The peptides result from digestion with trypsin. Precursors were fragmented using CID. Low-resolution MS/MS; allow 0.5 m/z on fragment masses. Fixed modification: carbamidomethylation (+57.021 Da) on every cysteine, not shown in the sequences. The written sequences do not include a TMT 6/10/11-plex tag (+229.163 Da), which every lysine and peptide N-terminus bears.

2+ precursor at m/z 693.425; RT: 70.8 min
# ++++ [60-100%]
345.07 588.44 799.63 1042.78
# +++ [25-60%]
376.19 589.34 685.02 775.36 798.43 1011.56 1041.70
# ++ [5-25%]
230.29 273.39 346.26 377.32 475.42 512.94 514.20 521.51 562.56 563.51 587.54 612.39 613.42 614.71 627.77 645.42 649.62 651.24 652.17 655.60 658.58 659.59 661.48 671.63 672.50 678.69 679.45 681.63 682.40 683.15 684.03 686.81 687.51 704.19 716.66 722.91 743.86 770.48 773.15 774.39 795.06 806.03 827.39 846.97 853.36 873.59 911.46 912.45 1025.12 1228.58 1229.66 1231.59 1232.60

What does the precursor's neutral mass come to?
1384.835 Da, from (m/z − 1.00728) × 2.

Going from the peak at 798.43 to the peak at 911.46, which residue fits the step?
A difference of 113.03 is observed; it matches leucine or isoleucine (L/I), residue mass 113.08.

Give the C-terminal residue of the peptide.
Lysine, i.e. K.

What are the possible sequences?
DPAVADLVK [secure, 99%]

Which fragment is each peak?
345.07 → b(1)
376.19 → y(1)
475.42 → y(2)
521.51 → y(8)^2+
588.44 → y(3)
612.39 → b(4)
770.48 → a(6)
774.39 → y(5)
798.43 → b(6)
873.59 → y(6)
911.46 → b(7)
1041.70 → y(8)

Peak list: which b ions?
b1, b4, b6 and b7.

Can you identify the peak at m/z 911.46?
At m/z 911.46: b(7), corresponding to the first 7 residues (DPAVADL), charge 1+.

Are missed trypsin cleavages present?
Zero missed sites.